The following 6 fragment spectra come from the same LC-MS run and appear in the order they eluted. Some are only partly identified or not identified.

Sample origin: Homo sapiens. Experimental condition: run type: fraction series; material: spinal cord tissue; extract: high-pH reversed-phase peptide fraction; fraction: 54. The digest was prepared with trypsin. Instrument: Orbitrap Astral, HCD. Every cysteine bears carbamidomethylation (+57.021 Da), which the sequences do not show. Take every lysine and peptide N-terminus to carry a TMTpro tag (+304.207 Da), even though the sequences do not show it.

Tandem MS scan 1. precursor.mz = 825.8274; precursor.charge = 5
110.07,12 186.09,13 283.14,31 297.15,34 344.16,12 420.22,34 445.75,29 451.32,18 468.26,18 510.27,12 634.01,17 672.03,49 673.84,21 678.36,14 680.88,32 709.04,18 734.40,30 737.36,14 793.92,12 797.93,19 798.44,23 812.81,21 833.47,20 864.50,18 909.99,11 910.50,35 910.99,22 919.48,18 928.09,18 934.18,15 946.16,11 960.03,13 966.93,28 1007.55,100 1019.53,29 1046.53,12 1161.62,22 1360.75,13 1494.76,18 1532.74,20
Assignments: 110.07: immonium H; 186.09: int(QG); 283.14: int(PGQ); 297.15: int(QPA); 420.22: int(QPPP); 451.32: y1+; 672.03: y15+++; 680.88: y9++; 734.40: b5+; 797.93: y11++; 833.47: b6+; 910.50: y13++; 1007.55: y15++; 1019.53: b8+; 1161.62: b10+; 1360.75: y9+; 1532.74: b14+
Peptide call: AATEGVGEAAQGGEPGQPAQPPPQPHPPPPQQQHK as its M+1 isotope
Reliability: 0.90
Formula: C168[13C]14H281N49[15N]4O56
Protein's organism: Homo sapiens

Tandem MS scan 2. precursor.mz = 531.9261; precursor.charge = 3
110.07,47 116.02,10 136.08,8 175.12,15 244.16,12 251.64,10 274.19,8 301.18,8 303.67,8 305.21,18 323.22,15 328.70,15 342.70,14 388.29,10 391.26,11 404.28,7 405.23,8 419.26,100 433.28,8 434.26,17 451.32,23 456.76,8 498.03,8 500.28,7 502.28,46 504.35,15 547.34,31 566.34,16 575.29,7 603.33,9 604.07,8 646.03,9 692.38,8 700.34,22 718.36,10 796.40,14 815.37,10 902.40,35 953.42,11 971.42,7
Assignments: 175.12: y1+; 251.64: y4++; 274.19: y2+; 305.21: tag ion; 391.26: a1+; 405.23: y3+; 419.26: b1+; 502.28: y4+; 504.35: a2+; 603.33: y5+; 692.38: b3+; 700.34: y6+; 815.37: y7+; 902.40: y8+
Peptide call: NLCSDD[-18.0106]TPMVR
Reliability: 0.45
Alternative assignments: NLCSD[-18.0106]DTPMVR 0.30; NLCS[-18.0106]DDTPMVR 0.10
Too few site-determining ions to place the modification firmly.
Protein's organism: Homo sapiens

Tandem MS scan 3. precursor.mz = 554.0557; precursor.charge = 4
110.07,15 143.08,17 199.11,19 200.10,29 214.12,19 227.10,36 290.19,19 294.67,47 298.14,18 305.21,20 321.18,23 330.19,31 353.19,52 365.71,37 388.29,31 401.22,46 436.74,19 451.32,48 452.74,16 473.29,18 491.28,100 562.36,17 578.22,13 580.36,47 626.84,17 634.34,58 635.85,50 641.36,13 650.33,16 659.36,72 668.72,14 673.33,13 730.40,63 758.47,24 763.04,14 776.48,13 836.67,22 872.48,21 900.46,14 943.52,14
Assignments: no assignments
Peptide call: no reliable match

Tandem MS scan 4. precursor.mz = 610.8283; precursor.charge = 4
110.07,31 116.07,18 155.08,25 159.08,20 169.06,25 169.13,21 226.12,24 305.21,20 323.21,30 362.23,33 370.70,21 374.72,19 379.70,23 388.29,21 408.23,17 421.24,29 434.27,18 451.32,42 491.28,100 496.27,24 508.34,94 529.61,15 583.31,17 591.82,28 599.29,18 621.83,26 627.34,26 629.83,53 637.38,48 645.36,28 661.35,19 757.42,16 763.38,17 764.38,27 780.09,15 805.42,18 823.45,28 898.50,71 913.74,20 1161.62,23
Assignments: 155.08: int(PG); 226.12: int(GPA); 305.21: tag ion; 362.23: b1+; 374.72: y4-H2O++; 408.23: int(PGPVG); 451.32: y1+; 491.28: b2+; 496.27: y7++; 508.34: y2+; 627.34: b4-H2O+; 629.83: y10++; 637.38: y3+; 645.36: b4+; 763.38: y13-NH3++; 805.42: y5-H2O+; 823.45: y5+; 898.50: b7+; 1161.62: y9+
Peptide call: GEPGPVGVQGPP[+15.9949]GPAGEEGK
Reliability: 0.70

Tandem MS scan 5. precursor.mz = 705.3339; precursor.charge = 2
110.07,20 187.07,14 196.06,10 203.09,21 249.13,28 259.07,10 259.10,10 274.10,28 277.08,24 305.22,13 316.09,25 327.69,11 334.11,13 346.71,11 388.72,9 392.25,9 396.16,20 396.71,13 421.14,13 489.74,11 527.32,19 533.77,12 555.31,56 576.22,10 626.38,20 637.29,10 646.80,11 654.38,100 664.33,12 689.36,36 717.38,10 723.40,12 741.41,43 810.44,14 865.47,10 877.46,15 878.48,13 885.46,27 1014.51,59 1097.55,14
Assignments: 187.07: int(GE); 249.13: y2+; 259.07: int(EM[+15.9949]-H2O); 274.10: int(SGE); 277.08: int(EM[+15.9949]); 305.22: tag ion; 334.11: int(GEM[+15.9949]); 392.25: b1+; 396.16: y3+; 421.14: int(SGEM[+15.9949]); 527.32: a2+; 555.31: b2+; 626.38: a3+; 654.38: b3+; 723.40: b4-H2O+; 741.41: b4+; 810.44: b5-H2O+; 885.46: b6+; 1014.51: b7+
Peptide call: SYVSSGEM[+15.9949]MV
Reliability: 0.90
Alternative assignments: SYVSSGEMM[+15.9949]V 0.10
Too few site-determining ions to place the modification firmly.
Formula: C53[13C]7H97N11[15N]2O21S2
Precursor mass error: -0.5 ppm
Protein's organism: Homo sapiens
Peptide ends: one end was not made by the enzyme

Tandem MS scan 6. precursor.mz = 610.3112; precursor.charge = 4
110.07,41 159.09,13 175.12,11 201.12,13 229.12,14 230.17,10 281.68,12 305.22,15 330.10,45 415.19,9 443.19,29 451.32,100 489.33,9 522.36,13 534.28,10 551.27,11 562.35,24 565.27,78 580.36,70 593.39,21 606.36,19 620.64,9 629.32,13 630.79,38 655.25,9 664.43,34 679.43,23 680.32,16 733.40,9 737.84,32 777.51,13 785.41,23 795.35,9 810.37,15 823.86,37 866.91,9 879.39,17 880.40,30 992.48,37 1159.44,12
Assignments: 110.07: immonium H; 201.12: int(VE-CO); 229.12: int(VE); 281.68: y2-H2O++; 305.22: tag ion; 451.32: y1+; 534.28: b2+; 562.35: y2-H2O+; 565.27: b7++; 580.36: y2+; 630.79: b8++; 679.43: y3+; 680.32: b9++; 737.84: b10++; 795.35: b11++; 823.86: b12++; 879.39: b5+; 880.40: b13++; 992.48: b6+
Peptide call: NDANCIHMVDN[+0.9840]GIVEK
Reliability: 0.98
Formula: C90[13C]14H170N24[15N]4O34S2
Precursor mass error: -2.9 ppm
Protein's organism: Homo sapiens